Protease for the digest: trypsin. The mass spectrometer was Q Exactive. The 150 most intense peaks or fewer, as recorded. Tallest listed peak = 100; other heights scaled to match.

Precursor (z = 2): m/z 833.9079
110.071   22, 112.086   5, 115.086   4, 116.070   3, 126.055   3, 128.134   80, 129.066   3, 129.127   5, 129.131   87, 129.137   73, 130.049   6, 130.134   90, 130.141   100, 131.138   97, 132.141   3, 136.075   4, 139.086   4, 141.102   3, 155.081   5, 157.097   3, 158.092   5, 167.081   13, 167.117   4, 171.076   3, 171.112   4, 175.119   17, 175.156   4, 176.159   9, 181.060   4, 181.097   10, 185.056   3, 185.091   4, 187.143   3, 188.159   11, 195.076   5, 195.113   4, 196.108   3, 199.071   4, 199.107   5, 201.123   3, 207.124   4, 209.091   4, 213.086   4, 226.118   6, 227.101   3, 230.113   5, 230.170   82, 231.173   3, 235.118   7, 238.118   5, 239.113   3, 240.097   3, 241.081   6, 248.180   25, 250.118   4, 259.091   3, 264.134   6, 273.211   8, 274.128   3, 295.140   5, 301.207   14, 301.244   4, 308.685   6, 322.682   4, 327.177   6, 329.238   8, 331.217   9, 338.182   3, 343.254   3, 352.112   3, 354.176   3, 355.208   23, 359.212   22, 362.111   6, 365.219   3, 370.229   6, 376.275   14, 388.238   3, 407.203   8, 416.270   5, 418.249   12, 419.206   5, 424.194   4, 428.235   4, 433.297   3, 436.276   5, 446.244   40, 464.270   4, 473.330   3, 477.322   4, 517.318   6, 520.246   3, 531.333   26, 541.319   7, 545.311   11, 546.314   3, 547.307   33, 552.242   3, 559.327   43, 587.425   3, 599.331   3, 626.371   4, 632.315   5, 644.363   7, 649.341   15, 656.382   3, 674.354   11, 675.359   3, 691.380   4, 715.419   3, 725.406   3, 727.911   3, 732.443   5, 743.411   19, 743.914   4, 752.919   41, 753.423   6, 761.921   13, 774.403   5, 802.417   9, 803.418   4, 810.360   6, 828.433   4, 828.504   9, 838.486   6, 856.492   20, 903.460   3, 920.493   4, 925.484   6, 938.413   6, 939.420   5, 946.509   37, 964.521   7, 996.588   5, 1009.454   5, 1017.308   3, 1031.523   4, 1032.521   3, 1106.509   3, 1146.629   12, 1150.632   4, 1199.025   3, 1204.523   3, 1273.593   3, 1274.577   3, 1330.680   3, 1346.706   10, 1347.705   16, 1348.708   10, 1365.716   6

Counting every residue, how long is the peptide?
Number of residues: 12.

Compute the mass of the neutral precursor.
Neutral mass = 2 × (m/z − 1.00728) = 1665.801 Da.

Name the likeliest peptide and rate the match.
- (+229.16)-ESIPSLPQS(+79.97)PM(+15.99)R | high

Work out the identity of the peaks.
175.119 y1, 419.206 y3, 359.212 b1, 446.244 b2, 559.327 b3, 656.382 b4, 743.411 b5, 856.492 b6, 158.092 y1-NH3, 355.208 y3-CH4SO, 428.235 b2-H2O, 541.319 b3-H2O, 725.406 b5-H2O, 838.486 b6-H2O, 1150.632 b9-H3PO4, 331.217 a1, 418.249 a2, 531.333 a3, 715.419 a5, 828.504 a6, 112.086 Imm-R-NH3, 230.170 cleaved tag, 128.134 reporter ion, 129.127 reporter ion, 129.131 reporter ion, 129.137 reporter ion, 130.134 reporter ion, 130.141 reporter ion, 131.138 reporter ion, 132.141 reporter ion M+1, 231.173 cleaved tag M+1